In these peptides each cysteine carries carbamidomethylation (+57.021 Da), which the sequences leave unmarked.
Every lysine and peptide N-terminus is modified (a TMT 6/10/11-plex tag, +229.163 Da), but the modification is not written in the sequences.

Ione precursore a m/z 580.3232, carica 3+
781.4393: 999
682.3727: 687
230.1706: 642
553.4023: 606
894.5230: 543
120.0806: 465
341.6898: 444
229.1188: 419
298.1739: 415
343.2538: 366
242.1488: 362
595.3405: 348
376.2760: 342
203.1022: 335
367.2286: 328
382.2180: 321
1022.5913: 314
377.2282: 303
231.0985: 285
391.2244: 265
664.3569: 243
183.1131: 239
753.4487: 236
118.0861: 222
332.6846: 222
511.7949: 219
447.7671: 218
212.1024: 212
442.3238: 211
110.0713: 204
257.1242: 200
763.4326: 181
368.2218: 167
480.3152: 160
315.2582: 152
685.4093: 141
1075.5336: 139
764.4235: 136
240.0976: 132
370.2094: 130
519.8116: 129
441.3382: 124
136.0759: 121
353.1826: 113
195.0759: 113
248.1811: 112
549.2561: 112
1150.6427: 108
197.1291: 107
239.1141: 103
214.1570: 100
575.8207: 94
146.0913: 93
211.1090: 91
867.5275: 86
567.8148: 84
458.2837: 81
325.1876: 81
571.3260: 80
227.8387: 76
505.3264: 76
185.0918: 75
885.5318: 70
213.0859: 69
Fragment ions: 118.0861 is y1; 367.2286 is b1; 480.3152 is b2; 595.3405 is b3; 298.1739 is b3^2+; 682.3727 is b4; 341.6898 is b4^2+; 781.4393 is b5; 391.2244 is b5^2+; 894.5230 is b6; 447.7671 is b6^2+; 1022.5913 is b7; 511.7949 is b7^2+; 1150.6427 is b8; 575.8207 is b8^2+; 229.1188 is y2-H2O; 664.3569 is b4-H2O; 332.6846 is b4-H2O^2+; 763.4326 is b5-H2O; 382.2180 is b5-H2O^2+; 753.4487 is a5; 203.1022 is int TE-CO; 213.0859 is int TE-H2O; 214.1570 is int LQ-CO; 231.0985 is int TE; 242.1488 is int LQ; 257.1242 is int QQ; 370.2094 is int LQQ; 110.0713 is Imm-H; 230.1706 is intact tag
Best candidate: HLDSVLQQLQTEV
Conf.: secure, 99%
Modified residues: only the fixed ones; Calculated mass: 1737.9464 Da; Precursor error: +0.8 ppm; Matched intensity: 63%; Bond coverage: 9 of 12; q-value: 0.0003; Protein match: Insulin-like growth factor-binding protein 6 (IGFBP6, P24592); Protein positions: 166-178; Measured neutral mass: 1737.948 Da; Cleavage: one end was not made by the enzyme; Stretches of unproven order: L9-E12

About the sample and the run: In terms of species, the sample is from Homo sapiens. The sample: material: vitreous humor. Proteins were proteolysed with trypsin. Measured on Orbitrap Exploris 480 (HCD).